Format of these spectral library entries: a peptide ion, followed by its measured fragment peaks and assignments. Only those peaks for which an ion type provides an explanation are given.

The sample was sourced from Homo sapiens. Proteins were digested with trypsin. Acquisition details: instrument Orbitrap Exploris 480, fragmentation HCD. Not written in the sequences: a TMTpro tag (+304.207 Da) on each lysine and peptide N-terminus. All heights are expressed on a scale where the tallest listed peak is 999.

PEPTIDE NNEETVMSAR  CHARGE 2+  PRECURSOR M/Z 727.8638
112.087;204 imm. R-NH3
158.093;222 y1-NH3
175.119;999 y1
229.130;111 y2-NH3
246.156;183 y2
305.215;219 tag ion
316.162;139 y3-NH3
333.188;85 y3
419.256;80 b1
447.202;113 y4-NH3
464.228;137 y4
533.300;83 b2
662.343;179 b3
664.344;241 y6
791.385;206 b4
793.387;249 y7
874.425;92 b5-H2O
892.435;299 b5
922.430;111 y8
991.498;125 b6
1019.443;103 y9-NH3
1036.470;202 y9
Confidence in the match: secure, 99%

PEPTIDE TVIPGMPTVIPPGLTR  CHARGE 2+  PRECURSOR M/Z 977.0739
155.082;117 int. PG
158.093;47 y1-NH3
175.119;249 y1
181.097;65 int. PT-H2O
199.108;65 int. PT
252.134;63 int. PPG
280.165;66 int. PTV-H2O
286.122;73 int. PGM
298.176;78 int. PTV
305.215;292 tag ion
378.267;71 a1
406.262;619 b1
477.336;132 a2
487.321;127 b2-H2O
505.330;769 b2
583.291;105 int. PGMPTV
590.421;125 a3
618.414;452 b3
623.350;373 y6-NH3
640.377;557 y6
753.461;73 y7
772.492;83 b5
903.529;94 b6
1050.629;265 y10
1181.666;51 y11
1335.745;999 y13
1448.830;133 y14
1547.903;70 y15
Confidence in the match: secure, 99%

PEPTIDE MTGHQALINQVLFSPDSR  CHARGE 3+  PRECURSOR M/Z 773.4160
110.071;619 imm. H
112.087;38 imm. R-NH3
120.081;121 imm. F
158.092;52 y1-NH3
175.119;211 y1
200.103;58 int. QA
213.087;43 int. PD
228.134;46 int. IN
243.109;72 int. NQ
262.151;648 y2
266.125;38 int. HQ
300.119;39 int. SPD
305.214;138 tag ion
342.177;51 int. NQV
366.195;284 b4 2+
408.260;46 a1
430.224;999 b5 2+
436.255;182 b1
456.737;40 b6-H2O 2+
457.204;119 y4-NH3
457.231;35 b6-NH3 2+
465.743;733 b6 2+
474.231;47 y4
513.774;34 b7-NH3 2+
522.284;168 b7 2+
537.301;65 b2
544.236;50 y5-NH3
561.262;83 y5
594.324;359 b3
635.849;33 b9 2+
636.349;38 b9 2+ 13C
703.386;123 a4
708.330;140 y6
731.382;308 b4
821.414;204 y7
859.441;44 b5
920.484;129 y8
930.475;64 b6
1031.516;48 y9-NH3
1048.542;54 y9
1162.584;180 y10
1275.669;84 y11
1388.762;74 y12
1459.790;39 y13
Confidence in the match: secure, 99%